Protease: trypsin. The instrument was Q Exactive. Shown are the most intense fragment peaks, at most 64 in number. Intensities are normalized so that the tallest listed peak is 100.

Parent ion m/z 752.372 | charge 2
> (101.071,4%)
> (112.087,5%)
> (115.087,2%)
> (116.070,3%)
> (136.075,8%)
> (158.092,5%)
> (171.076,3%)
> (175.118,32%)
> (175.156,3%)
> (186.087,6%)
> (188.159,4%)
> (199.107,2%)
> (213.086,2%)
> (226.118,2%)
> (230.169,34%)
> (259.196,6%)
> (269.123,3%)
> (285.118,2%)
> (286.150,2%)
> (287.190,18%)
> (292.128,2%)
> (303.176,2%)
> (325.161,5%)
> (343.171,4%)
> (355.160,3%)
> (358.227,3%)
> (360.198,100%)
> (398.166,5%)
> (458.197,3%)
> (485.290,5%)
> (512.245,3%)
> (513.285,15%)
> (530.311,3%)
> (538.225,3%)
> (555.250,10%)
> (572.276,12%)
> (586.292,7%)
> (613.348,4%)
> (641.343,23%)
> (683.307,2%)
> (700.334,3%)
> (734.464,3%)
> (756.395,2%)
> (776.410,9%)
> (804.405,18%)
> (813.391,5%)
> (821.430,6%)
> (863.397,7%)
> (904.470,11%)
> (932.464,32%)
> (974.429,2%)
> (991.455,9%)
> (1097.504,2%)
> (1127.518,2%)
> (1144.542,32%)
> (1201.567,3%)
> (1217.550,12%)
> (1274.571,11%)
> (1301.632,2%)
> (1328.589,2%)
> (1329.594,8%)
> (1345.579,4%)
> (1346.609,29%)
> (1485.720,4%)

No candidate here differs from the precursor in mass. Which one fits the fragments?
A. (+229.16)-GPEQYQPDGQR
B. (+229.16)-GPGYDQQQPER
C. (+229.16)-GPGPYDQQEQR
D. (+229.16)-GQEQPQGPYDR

A

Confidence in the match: very high
Fragment ions:
360.20 → y3
230.17 → intact tag
175.12 → y1
932.46 → b6
1144.54 → b8
641.34 → b4
804.41 → b5
287.19 → b1
513.29 → b3
572.28 → y5
1217.55 → y10
904.47 → a6
555.25 → y5-NH3
991.46 → y8
776.41 → a5
136.08 → immonium Y
863.40 → y7
259.20 → a1
186.09 → internal-GQ
112.09 → immonium R-NH3
398.17 → internal-QPDG
158.09 → y1-NH3
485.29 → a3
613.35 → a4
101.07 → immonium Q
343.17 → y3-NH3
700.33 → y6
1201.57 → b9
355.16 → internal-PEQ
458.20 → y4-NH3
683.31 → y6-NH3
974.43 → y8-NH3
213.09 → internal-PD
1127.52 → b8-NH3
292.13 → internal-QY
303.18 → y2
226.12 → internal-QP
286.15 → y2-NH3